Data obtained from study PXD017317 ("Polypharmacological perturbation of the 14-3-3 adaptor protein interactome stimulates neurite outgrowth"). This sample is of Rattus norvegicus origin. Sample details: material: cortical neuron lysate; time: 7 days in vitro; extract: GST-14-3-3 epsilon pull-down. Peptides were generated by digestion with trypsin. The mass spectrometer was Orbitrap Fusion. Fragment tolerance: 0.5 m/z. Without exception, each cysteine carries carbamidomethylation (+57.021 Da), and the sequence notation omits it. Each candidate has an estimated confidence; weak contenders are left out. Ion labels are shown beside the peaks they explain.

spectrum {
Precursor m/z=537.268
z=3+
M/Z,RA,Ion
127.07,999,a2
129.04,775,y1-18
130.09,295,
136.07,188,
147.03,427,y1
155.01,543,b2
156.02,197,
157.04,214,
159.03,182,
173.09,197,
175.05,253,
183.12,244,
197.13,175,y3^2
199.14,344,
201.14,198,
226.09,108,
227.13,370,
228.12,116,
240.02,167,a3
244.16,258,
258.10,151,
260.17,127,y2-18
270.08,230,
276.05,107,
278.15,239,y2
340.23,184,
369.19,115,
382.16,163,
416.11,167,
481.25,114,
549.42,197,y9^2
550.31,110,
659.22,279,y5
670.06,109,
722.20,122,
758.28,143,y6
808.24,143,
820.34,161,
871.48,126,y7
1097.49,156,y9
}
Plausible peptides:
- GPLSSAPEIVHEDMK: firm
PTMs: none
Chemical formula: C69H112N18O24S
Explained intensity: 46%
Backbone bonds with an ion: 8 of 14
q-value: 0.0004
Order not fixed by the main ion series: G1-P2, L3-A6, P7-E8, H11-E12